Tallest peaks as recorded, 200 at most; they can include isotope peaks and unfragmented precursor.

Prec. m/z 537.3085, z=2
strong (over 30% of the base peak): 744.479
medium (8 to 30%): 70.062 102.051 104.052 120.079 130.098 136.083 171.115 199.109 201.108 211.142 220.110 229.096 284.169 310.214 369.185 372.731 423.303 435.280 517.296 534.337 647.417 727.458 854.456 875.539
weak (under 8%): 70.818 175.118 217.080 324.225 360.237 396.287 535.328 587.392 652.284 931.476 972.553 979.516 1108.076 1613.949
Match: TPMPLVLFR, 99%
Mass error: -7.3 ppm | Matched intensity: 63% | Backbone bonds with an ion: 7 of 8 | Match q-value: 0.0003 | Source protein: Dynein heavy chain 3, axonemal isoform X1 (LOC412230, A0A7M7SRW7) | Position in protein: 2160-2168
Ion assignments: imm. M 104.052; imm. F 120.079; a(2) 171.115; y(1) 175.118; b(2) 199.109; int(PM-CO) 201.108; int(PL) 211.142; int(PM) 229.096; int(PLV) 310.214; y(5) 2+ 324.225; y(6) 2+ 372.731; y(3) 435.280; y(4)-NH3 517.296; y(4) 534.337; y(5) 647.417; y(6)-NH3 727.458; y(6) 744.479; y(7) 875.539; y(8) 972.553

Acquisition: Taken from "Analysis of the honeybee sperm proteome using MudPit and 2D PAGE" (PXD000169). The sample under study is from Apis mellifera. Recorded for this sample: material: sperm; time: adult male, 2-3 weeks after emergence; method: MudPIT, strong cation exchange then C18, Agilent QTOF. Proteins were subjected to digestion with trypsin.